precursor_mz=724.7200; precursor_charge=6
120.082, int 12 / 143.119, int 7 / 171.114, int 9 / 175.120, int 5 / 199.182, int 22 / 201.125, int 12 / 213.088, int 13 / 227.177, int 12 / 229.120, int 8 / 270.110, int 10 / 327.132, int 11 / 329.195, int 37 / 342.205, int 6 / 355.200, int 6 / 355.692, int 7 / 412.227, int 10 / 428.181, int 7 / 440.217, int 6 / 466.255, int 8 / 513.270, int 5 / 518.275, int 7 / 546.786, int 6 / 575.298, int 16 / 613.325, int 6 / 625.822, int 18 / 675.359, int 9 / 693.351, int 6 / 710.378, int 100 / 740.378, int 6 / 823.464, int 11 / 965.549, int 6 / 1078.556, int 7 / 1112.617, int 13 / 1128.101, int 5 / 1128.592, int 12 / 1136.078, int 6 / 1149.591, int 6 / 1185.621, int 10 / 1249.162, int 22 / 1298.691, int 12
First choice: LLDPIREQFPTISFADFHQLAGVVAVEVTGGPDIPFHPGR [strong]
Mods: none
Chemical formula: C201H304N52O56
Mass error: +5.2 ppm
Bonds covered: 18 of 39
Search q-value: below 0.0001
Neutral mass: 4342.276 Da
Residues whose order the peaks leave open: P4-Q8, P10-Q19, L20-G22, V24-E27, P32-D33, P38-G39
Ions assigned:
m/z 120.08: immonium F
m/z 143.12: internal VA-CO
m/z 171.11: internal VA
m/z 175.12: y1
m/z 199.18: a2
m/z 201.13: internal IS
m/z 213.09: internal DP
m/z 227.18: b2
m/z 229.12: internal LD
m/z 270.11: internal GPD
m/z 327.13: internal GGPD
m/z 329.20: y3
m/z 342.21: b3
m/z 355.69: y6 2+
m/z 466.26: y4
m/z 518.28: y9 2+
m/z 546.79: y10 2+
m/z 575.30: y11 2+
m/z 613.33: y5
m/z 625.82: y12 2+
m/z 675.36: y13 2+
m/z 693.35: y6-NH3
m/z 710.38: y6
m/z 823.46: y7
m/z 965.55: b8
m/z 1112.62: b9
m/z 1128.59: b19 2+
m/z 1149.59: y11
m/z 1249.16: b22 2+
m/z 1298.69: b23 2+

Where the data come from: Sample source (organism): Arabidopsis thaliana. Digestion protease: trypsin. The measurements were made on Q Exactive.